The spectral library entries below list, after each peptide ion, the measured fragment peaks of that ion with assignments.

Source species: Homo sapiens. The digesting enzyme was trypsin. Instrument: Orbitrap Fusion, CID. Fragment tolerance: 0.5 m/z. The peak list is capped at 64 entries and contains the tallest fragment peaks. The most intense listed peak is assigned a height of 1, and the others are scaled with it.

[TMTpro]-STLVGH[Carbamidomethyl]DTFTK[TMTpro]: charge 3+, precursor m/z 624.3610
• productMz:451.3, RelativeIntensity:0.20, assignment:y1
• productMz:464.9, RelativeIntensity:0.23
• productMz:478.8, RelativeIntensity:0.30, assignment:b6^2
• productMz:479.5, RelativeIntensity:0.07
• productMz:527.8, RelativeIntensity:0.05
• productMz:536.3, RelativeIntensity:0.57, assignment:b7^2
• productMz:536.9, RelativeIntensity:0.24
• productMz:546.6, RelativeIntensity:0.06
• productMz:552.5, RelativeIntensity:0.42, assignment:y2
• productMz:553.4, RelativeIntensity:0.06, assignment:y2 isotope
• productMz:555.4, RelativeIntensity:0.15, assignment:y6^2
• productMz:560.3, RelativeIntensity:0.05
• productMz:565.1, RelativeIntensity:0.10
• productMz:566.5, RelativeIntensity:0.05
• productMz:572.6, RelativeIntensity:0.05
• productMz:577.8, RelativeIntensity:0.15
• productMz:578.4, RelativeIntensity:0.09, assignment:a3
• productMz:583.8, RelativeIntensity:0.11, assignment:y7^2
• productMz:587.0, RelativeIntensity:0.51, assignment:b8^2
• productMz:587.9, RelativeIntensity:0.05
• productMz:589.5, RelativeIntensity:0.08
• productMz:597.8, RelativeIntensity:0.06
• productMz:603.9, RelativeIntensity:0.07
• productMz:606.4, RelativeIntensity:0.10, assignment:b3
• productMz:607.1, RelativeIntensity:0.06
• productMz:609.9, RelativeIntensity:0.11
• productMz:612.6, RelativeIntensity:0.23
• productMz:615.6, RelativeIntensity:0.19
• productMz:618.5, RelativeIntensity:1.00, assignment:p-H2O^3
• productMz:638.5, RelativeIntensity:0.06
• productMz:646.5, RelativeIntensity:0.06
• productMz:651.6, RelativeIntensity:0.19, assignment:b9-H2O^2
• productMz:660.5, RelativeIntensity:0.22, assignment:b9^2
• productMz:661.5, RelativeIntensity:0.06
• productMz:678.9, RelativeIntensity:0.06
• productMz:699.5, RelativeIntensity:0.25, assignment:y3
• productMz:700.4, RelativeIntensity:0.06, assignment:y3 isotope
• productMz:702.1, RelativeIntensity:0.17, assignment:b10-H2O^2
• productMz:705.5, RelativeIntensity:0.12, assignment:b4
• productMz:706.7, RelativeIntensity:0.05, assignment:b4 isotope
• productMz:707.4, RelativeIntensity:0.19
• productMz:711.0, RelativeIntensity:0.13, assignment:b10^2
• productMz:719.9, RelativeIntensity:0.05
• productMz:744.5, RelativeIntensity:0.05, assignment:b5-H2O
• productMz:756.9, RelativeIntensity:0.11
• productMz:762.6, RelativeIntensity:0.21, assignment:b5
• productMz:763.5, RelativeIntensity:0.07, assignment:b5 isotope
• productMz:800.5, RelativeIntensity:0.27, assignment:y4
• productMz:801.5, RelativeIntensity:0.10, assignment:y4 isotope
• productMz:821.7, RelativeIntensity:0.10
• productMz:848.8, RelativeIntensity:0.10
• productMz:849.7, RelativeIntensity:0.13
• productMz:850.6, RelativeIntensity:0.04
• productMz:855.8, RelativeIntensity:0.05
• productMz:856.8, RelativeIntensity:0.17
• productMz:857.8, RelativeIntensity:0.34
• productMz:858.8, RelativeIntensity:0.58
• productMz:859.6, RelativeIntensity:0.17
• productMz:915.6, RelativeIntensity:0.20, assignment:y5
• productMz:916.6, RelativeIntensity:0.10, assignment:y5 isotope
• productMz:1089.6, RelativeIntensity:0.09
• productMz:1092.6, RelativeIntensity:0.07, assignment:y6-NH3
• productMz:1093.7, RelativeIntensity:0.05, assignment:y6-NH3 isotope
• productMz:1094.7, RelativeIntensity:0.09
Probability: 0.90